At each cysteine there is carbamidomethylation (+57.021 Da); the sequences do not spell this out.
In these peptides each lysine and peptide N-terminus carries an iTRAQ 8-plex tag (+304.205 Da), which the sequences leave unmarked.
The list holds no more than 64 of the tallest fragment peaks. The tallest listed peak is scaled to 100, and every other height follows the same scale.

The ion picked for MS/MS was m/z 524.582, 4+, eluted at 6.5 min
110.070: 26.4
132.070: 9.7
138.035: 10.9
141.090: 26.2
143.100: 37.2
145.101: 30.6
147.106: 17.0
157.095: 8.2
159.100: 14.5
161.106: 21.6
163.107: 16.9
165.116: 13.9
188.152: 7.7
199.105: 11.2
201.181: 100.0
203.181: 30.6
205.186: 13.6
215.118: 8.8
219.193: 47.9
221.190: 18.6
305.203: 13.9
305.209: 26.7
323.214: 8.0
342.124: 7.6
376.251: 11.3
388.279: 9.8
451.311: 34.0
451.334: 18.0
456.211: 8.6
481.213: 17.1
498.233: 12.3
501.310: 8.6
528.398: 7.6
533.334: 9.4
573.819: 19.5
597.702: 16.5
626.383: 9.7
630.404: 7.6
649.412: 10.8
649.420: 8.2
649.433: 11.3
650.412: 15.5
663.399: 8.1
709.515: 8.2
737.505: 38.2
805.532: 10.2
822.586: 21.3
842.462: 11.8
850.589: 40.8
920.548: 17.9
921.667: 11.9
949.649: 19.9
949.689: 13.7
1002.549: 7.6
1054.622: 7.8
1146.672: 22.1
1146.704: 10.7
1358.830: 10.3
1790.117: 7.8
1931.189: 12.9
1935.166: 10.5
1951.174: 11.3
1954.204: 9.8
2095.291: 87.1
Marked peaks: y1 +K at 451.31, y3 +PT at 649.42, y4 +R at 805.53, y5 +D at 920.55, y7 2+ +PE at 573.82, b1 +K at 737.51, b2 +L at 850.59, b3 +V at 949.65, a1 at 709.52, a2 at 822.59, a3 at 921.67, parent at 2095.29, cleaved tag at 305.21
Suggested sequence: KLVPEDRPTK
Estimated confidence: 99%
Mods: only the fixed ones
Formula: C73[13C]21H163N24[15N]3O25
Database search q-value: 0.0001
Neutral mass: 2094.299 Da

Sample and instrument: The sample material stems from Arachis hypogaea. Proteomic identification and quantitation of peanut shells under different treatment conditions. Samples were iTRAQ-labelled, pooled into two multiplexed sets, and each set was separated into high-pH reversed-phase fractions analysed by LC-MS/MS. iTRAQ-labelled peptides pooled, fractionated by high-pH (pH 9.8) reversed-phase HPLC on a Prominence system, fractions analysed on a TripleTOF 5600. Experimental condition: run type: fraction series; material: shell; extract: high-pH reversed-phase peptide fraction; itraq channels: mixed treatment conditions. Proteins were subjected to digestion with trypsin. Instrument: TripleTOF 5600.